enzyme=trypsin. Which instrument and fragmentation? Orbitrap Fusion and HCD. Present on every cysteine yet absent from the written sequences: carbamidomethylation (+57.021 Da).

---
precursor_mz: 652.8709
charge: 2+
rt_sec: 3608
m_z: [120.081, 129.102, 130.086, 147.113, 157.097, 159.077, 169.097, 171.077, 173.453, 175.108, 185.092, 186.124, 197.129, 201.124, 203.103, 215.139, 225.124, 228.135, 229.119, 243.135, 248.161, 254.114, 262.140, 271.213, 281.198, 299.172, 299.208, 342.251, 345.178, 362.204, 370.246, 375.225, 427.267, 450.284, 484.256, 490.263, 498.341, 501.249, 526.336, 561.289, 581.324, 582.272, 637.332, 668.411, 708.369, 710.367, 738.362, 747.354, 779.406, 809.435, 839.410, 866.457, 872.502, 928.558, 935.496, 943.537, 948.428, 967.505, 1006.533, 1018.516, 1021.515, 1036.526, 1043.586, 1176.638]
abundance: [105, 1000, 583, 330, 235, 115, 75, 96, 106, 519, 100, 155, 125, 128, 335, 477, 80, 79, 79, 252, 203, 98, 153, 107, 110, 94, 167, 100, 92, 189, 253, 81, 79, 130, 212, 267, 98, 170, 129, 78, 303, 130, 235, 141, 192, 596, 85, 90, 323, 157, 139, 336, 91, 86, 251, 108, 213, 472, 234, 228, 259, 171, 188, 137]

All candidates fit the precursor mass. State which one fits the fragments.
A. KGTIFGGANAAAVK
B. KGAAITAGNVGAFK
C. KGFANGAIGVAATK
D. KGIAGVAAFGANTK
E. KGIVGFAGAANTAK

Final answer: D, KGIAGVAAFGANTK.

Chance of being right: 99%
Peak assignments: immonium F = 120.08, y_1-H2O = 129.10, y_1-NH3 = 130.09, y_1 = 147.11, b_2-NH3 = 169.10, b_2 = 186.12, AGV internal = 228.14, y_2 = 248.16, a_3 = 271.21, b_3-H2O = 281.20, GIAG internal = 299.17, b_3 = 299.21, a_4 = 342.25, y_3-NH3 = 345.18, y_3 = 362.20, b_4 = 370.25, b_5 = 427.27, y_5 = 490.26, a_6 = 498.34, b_6 = 526.34, y_6 = 637.33, b_8 = 668.41, y_7 = 708.37, y_8 = 779.41, b_10 = 872.50, y_10 = 935.50, b_11 = 943.54, y_11 = 1006.53, y_13 = 1176.64